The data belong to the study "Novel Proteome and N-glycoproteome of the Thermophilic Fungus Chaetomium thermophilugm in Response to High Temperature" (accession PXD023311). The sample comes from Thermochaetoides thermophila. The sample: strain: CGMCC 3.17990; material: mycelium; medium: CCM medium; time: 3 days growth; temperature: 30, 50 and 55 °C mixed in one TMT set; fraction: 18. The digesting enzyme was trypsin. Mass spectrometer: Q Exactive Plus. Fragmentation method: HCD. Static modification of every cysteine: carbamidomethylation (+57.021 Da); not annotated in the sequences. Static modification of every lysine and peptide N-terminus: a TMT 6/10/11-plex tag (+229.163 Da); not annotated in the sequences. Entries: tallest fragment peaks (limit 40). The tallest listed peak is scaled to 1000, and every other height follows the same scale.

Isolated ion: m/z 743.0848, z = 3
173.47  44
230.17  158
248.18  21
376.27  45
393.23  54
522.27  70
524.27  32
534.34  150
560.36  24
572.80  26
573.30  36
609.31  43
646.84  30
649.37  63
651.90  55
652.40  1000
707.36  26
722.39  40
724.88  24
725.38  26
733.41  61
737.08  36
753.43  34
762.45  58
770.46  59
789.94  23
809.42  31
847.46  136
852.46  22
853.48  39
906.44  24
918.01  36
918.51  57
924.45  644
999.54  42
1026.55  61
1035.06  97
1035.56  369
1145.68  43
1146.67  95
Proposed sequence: YESLSDPSKLDTGK
Confidence: 99%
Modifications: only the fixed ones
Molecular formula: C90[13C]12H166N19[15N]3O32
Backbone bonds with an ion: 11 of 13
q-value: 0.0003
Source protein: Heat shock protein hsp90-like protein (CTHT_0068330, G0SH15)
Measured neutral mass: 2226.233 Da
Order not fixed by the main ion series: P7-S8, T12-G13
Matched peaks: y1 = 376.27, y3 = 534.34, y4 = 649.37, y5 = 762.45, y6++ = 560.36, y8++ = 652.40, y10++ = 753.43, y12++ = 853.48, y13++ = 918.01, b1 = 393.23, b2 = 522.27, b3 = 609.31, b4 = 722.39, b5 = 809.42, b6 = 924.45, b9++ = 733.41, b10++ = 789.94, b11++ = 847.46, b6-H2O = 906.44, b9-NH3++ = 724.88, precursor-H2O+++ = 737.08, int(PSKLD) = 770.46, intact tag = 230.17, b9-NH3++ isotope = 725.38, y13++ isotope = 918.51